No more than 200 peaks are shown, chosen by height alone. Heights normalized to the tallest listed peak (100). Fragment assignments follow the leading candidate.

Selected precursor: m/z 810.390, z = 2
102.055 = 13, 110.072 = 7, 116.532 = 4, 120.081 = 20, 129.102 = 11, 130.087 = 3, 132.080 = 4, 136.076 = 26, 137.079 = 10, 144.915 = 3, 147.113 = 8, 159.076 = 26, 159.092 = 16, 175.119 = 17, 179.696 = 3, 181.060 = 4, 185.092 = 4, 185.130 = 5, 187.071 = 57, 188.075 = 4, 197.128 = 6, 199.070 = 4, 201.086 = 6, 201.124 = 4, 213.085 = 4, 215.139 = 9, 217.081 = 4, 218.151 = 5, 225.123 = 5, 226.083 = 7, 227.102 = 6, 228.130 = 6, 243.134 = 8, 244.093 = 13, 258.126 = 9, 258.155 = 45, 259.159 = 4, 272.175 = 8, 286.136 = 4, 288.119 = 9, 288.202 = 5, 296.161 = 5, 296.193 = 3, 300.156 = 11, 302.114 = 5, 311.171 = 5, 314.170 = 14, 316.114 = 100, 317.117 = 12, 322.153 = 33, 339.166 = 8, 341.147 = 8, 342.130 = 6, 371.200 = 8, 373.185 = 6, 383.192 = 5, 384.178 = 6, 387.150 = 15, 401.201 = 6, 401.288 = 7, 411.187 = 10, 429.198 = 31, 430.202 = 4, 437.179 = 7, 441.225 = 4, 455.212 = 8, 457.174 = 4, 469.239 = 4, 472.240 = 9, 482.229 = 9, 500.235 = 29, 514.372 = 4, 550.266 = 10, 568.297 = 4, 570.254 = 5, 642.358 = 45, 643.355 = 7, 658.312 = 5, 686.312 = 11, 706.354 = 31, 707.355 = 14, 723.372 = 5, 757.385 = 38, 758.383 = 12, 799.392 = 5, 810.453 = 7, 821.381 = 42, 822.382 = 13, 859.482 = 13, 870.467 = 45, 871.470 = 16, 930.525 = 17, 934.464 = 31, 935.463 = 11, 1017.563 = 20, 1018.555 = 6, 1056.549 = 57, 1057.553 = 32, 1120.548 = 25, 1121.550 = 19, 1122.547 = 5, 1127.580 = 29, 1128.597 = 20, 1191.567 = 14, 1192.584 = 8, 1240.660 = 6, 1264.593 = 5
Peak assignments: imm. E 102.055, a2 159.076, imm. W 159.092, y1 175.119, int LA 185.130, b2 187.071, b2 isotope 188.075, int AE 201.086, int EL-CO 215.139, int EL-H2O 225.123, int EL 243.134, y2-CH4SO 258.155, y2-CH4SO isotope 259.159, a3 288.119, int AEL-H2O 296.161, int AEL 314.170, b3 316.114, b3 isotope 317.117, y2 322.153, y3-CH4SO 373.185, a4 401.201, b4 429.198, b4 isotope 430.202, y3 437.179, a5 472.240, b5-H2O 482.229, b5 500.235, y4 550.266, y6-CH4SO 642.358, b6 686.312, y6 706.354, y6 isotope 707.355, y7-CH4SO 757.385, y7-CH4SO isotope 758.383, b7 799.392, y7 821.381, y7 isotope 822.382, y8-CH4SO 870.467, y8-CH4SO isotope 871.470, y8 934.464, y8 isotope 935.463, y9-CH4SO 1056.549, y9-CH4SO isotope 1057.553, y9 1120.548, y9 isotope 1121.550, y9 2nd isotope 1122.547, y10-CH4SO 1127.580, y10 1191.567, y11-CH4SO 1240.660
Assignment: DAELAWIDGVLDM[Oxidation]R
Assignment confidence: 99%
Close rivals: -
Modified residues: oxidation on M13
Calculated monoisotopic mass: 1618.7661 Da
Matched intensity: 70%
Bond coverage: 11 of 13
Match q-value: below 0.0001
Protein match: Cleavage and polyadenylation specificity factor subunit 2 (CPSF2, Q9P2I0)
Measured neutral mass: 1618.765 Da
Residues the ladder does not order: D1-A2, G9-V10

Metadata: Material from Homo sapiens was analysed. Sample conditions: strain: VCaP; material: prostate cancer cell line. Peptides were generated by digestion with trypsin. MS instrument: Q Exactive Plus | fragmentation: HCD.